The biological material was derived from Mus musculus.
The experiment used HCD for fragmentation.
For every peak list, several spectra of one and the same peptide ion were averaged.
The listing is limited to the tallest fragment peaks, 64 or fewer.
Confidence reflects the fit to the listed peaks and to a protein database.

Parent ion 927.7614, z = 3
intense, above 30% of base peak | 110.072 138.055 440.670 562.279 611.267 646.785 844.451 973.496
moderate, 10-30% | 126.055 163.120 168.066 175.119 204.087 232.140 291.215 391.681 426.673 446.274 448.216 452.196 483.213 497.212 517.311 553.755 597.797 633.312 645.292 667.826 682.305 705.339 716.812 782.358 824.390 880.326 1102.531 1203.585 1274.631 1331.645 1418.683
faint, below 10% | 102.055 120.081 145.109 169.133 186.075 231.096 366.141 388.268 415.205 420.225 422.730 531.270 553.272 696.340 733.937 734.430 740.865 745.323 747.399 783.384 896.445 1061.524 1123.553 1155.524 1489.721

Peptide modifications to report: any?
Yes, an iTRAQ 4-plex tag on the N-terminus and phosphorylation on S1.

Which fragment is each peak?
{"y1": 175.119, "y2": 232.140, "y4": 446.274, "y5": 517.311, "y7": 747.399, "y8": 844.451, "y8^2": 422.730, "y9": 973.496, "y10": 1102.531, "y11": 1203.585, "y12": 1274.631, "y13": 1331.645, "y14": 1418.683, "y15": 1489.721, "b6": 880.326, "b6^2": 440.670, "b7^2": 497.212, "b8^2": 553.755, "b9^2": 611.267, "b10^2": 646.785, "b11^2": 682.305, "b3-98": 415.205, "b5-98": 645.292, "b6-98": 782.358, "b6-98^2": 391.681, "b9-98": 1123.553, "b9-98^2": 562.279, "b10-98^2": 597.797, "b11-98^2": 633.312, "b12-18^2": 716.812, "b13-98^2": 705.339, "b13-18^2": 745.323, "b14-98^2": 740.865, "internal TE": 231.096, "immonium E": 102.055, "immonium H": 110.072, "intact tag": 145.109}

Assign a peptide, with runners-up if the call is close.
[+144.1021]-S[+79.9663]NSTEHLLDAASGATEEPTEATLGR, probability 0.90 or [+144.1021]-SNS[+79.9663]TEHLLDAASGATEEPTEATLGR, probability 0.05
The site of the modification is ambiguous.

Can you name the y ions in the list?
y1, y2, y4, y5, y7, y8, y9, y10, y11, y12, y13, y14 and y15.

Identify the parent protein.
SH2B adapter protein 2 (Sh2b2, Q9JID9), residues 586 to 610.

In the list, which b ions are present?
b6, b7, b8, b9, b10 and b11.